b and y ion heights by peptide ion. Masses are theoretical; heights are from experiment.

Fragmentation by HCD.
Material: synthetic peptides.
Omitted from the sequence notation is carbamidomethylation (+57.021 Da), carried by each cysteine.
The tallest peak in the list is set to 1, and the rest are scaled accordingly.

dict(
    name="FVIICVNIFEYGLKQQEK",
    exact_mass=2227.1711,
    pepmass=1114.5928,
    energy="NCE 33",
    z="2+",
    peaks={147.113: (0.08, "y1"), 247.144: (1.00, "b2"), 360.228: (0.71, "b3"), 404.214: (0.08, "y3"), 473.312: (0.17, "b4"), 532.273: (0.15, "y4"), 660.367: (0.27, "y5"), 773.452: (0.08, "y6"), 830.473: (0.27, "y7"), 934.982: (0.08, "y15 2+"), 993.536: (0.35, "y8"), 1122.579: (0.27, "y9"), 1269.647: (0.46, "y10"), 1382.731: (0.17, "y11"), 1496.774: (0.38, "y12"), 1595.843: (0.20, "y13"), 1755.873: (0.31, "y14"), 1868.958: (0.10, "y15")}
)

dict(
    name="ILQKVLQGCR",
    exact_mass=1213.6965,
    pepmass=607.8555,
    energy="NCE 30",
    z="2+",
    peaks={175.119: (0.11, "y1"), 227.175: (0.28, "b2"), 335.150: (0.03, "y2"), 355.234: (0.22, "b3"), 392.171: (0.27, "y3"), 430.742: (0.22, "y7 2+"), 483.329: (0.08, "b4"), 494.771: (0.41, "y8 2+"), 520.230: (0.32, "y4"), 551.313: (0.49, "y9 2+"), 582.397: (0.24, "b5"), 633.314: (0.95, "y5"), 695.481: (0.05, "b6"), 732.382: (1.00, "y6"), 823.540: (0.05, "b7"), 860.477: (0.79, "y7"), 988.536: (0.54, "y8"), 1101.620: (0.06, "y9")}
)

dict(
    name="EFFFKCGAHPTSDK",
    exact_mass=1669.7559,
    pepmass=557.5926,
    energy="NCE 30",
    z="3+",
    peaks={147.113: (0.54, "y1"), 274.140: (0.16, "y5 2+"), 277.118: (0.33, "b2"), 342.669: (0.13, "y6 2+"), 349.172: (0.15, "y3"), 424.187: (0.09, "b3"), 450.219: (0.14, "y4"), 486.714: (0.25, "y9 2+"), 547.272: (1.00, "y5"), 550.761: (0.59, "y10 2+"), 562.753: (0.16, "b9 2+"), 624.296: (0.51, "y11 2+"), 684.331: (0.11, "y6"), 697.830: (0.85, "y12 2+"), 762.832: (0.23, "b13 2+"), 771.364: (0.09, "y13 2+"), 812.390: (0.09, "y8"), 972.420: (0.26, "y9")}
)

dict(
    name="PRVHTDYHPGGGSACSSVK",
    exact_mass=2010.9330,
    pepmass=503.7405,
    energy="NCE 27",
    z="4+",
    peaks={147.113: (0.01, "y1"), 245.648: (0.01, "b4 2+"), 246.181: (0.01, "y2"), 254.161: (0.01, "b2"), 290.642: (0.01, "y5 2+"), 296.172: (0.01, "b5 2+"), 326.160: (0.01, "y6 2+"), 333.213: (0.01, "y3"), 336.167: (0.01, "b8 3+"), 353.685: (0.01, "b6 2+"), 387.525: (0.02, "b10 3+"), 406.532: (0.01, "b11 3+"), 420.245: (0.01, "y4"), 425.539: (0.01, "b12 3+"), 435.217: (0.01, "b7 2+"), 454.550: (0.01, "b13 3+"), 455.208: (0.01, "y10 2+"), 478.229: (0.01, "b14 3+"), 503.735: (1.00, "y11 2+"), 503.746: (1.00, "b8 2+"), 508.225: (0.01, "y15 3+"), 531.572: (0.01, "b15 3+"), 572.264: (0.01, "y12 2+"), 580.276: (0.02, "y5"), 609.294: (0.01, "b11 2+"), 637.805: (0.01, "b12 2+"), 651.313: (0.01, "y6"), 653.796: (0.01, "y13 2+"), 681.321: (0.01, "b13 2+"), 706.363: (0.01, "b6"), 711.309: (0.01, "y14 2+"), 716.839: (0.01, "b14 2+"), 738.345: (0.01, "y7"), 761.833: (0.01, "y15 2+"), 795.367: (0.01, "y8"), 852.388: (0.01, "y9"), 869.426: (0.02, "b7"), 909.409: (0.01, "y10"), 1006.462: (0.01, "y11")}
)

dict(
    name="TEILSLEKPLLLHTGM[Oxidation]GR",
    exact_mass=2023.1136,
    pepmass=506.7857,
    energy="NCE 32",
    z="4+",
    peaks={175.119: (0.02, "y1"), 231.098: (1.00, "b2"), 269.126: (0.02, "y5 2+"), 337.656: (0.25, "y6 2+"), 344.182: (0.10, "b3"), 370.874: (0.05, "y10 3+"), 394.198: (0.08, "y7 2+"), 413.573: (0.02, "y11 3+"), 436.197: (0.16, "y4"), 450.740: (0.02, "y8 2+"), 457.266: (0.02, "b4"), 494.282: (0.09, "y13 3+"), 507.282: (0.22, "y9 2+"), 523.292: (0.43, "y14 3+"), 537.245: (0.40, "y5"), 555.808: (0.49, "y10 2+"), 560.987: (0.39, "y15 3+"), 598.682: (0.32, "y16 3+"), 619.856: (0.31, "y11 2+"), 641.696: (0.06, "y17 3+"), 674.304: (0.35, "y6"), 684.377: (0.20, "y12 2+"), 740.919: (0.16, "y13 2+"), 744.445: (0.03, "b13 2+"), 784.435: (0.57, "y14 2+"), 787.388: (0.16, "y7"), 840.977: (0.18, "y15 2+"), 900.472: (0.07, "y8"), 1110.609: (0.24, "y10")}
)

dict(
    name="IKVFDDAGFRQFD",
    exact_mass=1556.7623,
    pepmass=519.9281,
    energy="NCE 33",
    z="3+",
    peaks={134.045: (0.56, "y1"), 242.186: (0.32, "b2"), 281.113: (0.18, "y2"), 302.179: (0.03, "b5 2+"), 341.255: (0.20, "b3"), 356.674: (0.03, "y5 2+"), 359.692: (0.18, "b6 2+"), 385.185: (0.05, "y6 2+"), 395.211: (0.04, "b7 2+"), 409.172: (0.02, "y3"), 420.704: (0.02, "y7 2+"), 423.721: (0.01, "b8 2+"), 488.323: (0.05, "b4"), 565.273: (0.41, "y4"), 575.306: (0.09, "b10 2+"), 603.350: (0.13, "b5"), 639.336: (0.19, "b11 2+"), 712.341: (0.37, "y5"), 712.870: (0.02, "b12 2+"), 718.377: (0.36, "b6"), 722.846: (0.05, "y12 2+"), 769.363: (1.00, "y6"), 789.414: (0.03, "b7"), 840.400: (0.12, "y7"), 846.436: (0.06, "b8"), 955.427: (0.05, "y8"), 1070.454: (0.04, "y9"), 1149.605: (0.01, "b10"), 1217.522: (0.03, "y10"), 1316.591: (0.01, "y11")}
)

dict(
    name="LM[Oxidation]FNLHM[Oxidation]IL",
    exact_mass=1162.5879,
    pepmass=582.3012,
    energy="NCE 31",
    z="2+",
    peaks={132.102: (0.22, "y1"), 245.186: (0.22, "y2"), 261.127: (1.00, "b2"), 386.694: (0.35, "b6 2+"), 460.212: (0.48, "b7 2+"), 529.280: (0.44, "y4"), 772.381: (0.54, "b6"), 903.476: (0.72, "y7")}
)

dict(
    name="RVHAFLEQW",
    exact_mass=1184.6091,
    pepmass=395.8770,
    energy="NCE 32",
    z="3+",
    peaks={197.121: (0.35, "b3 2+"), 205.097: (0.29, "y1"), 232.640: (0.42, "b4 2+"), 256.177: (0.11, "b2"), 306.174: (0.49, "b5 2+"), 362.716: (0.11, "b6 2+"), 393.236: (0.66, "b3"), 427.238: (0.06, "b7 2+"), 464.273: (0.99, "b4"), 611.341: (1.00, "b5"), 724.425: (0.24, "b6"), 853.468: (0.21, "b7")}
)

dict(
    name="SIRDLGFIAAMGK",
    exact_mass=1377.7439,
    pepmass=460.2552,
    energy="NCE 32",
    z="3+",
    peaks={147.113: (0.10, "y1"), 201.123: (0.06, "b2"), 204.134: (0.44, "y2"), 236.629: (0.01, "b4 2+"), 239.128: (0.01, "y5 2+"), 295.670: (0.02, "y6 2+"), 321.682: (0.01, "b6 2+"), 335.175: (0.38, "y3"), 357.224: (0.05, "b3"), 395.216: (0.02, "b7 2+"), 406.212: (0.37, "y4"), 472.251: (0.10, "b4"), 477.249: (0.95, "y5"), 585.336: (0.05, "b5"), 589.821: (0.04, "y11 2+"), 590.333: (0.31, "y6"), 642.357: (0.64, "b6"), 646.363: (0.01, "y12 2+"), 737.401: (0.03, "y7"), 789.425: (1.00, "b7"), 794.423: (0.01, "y8"), 902.509: (0.06, "b8"), 973.547: (0.01, "b9")}
)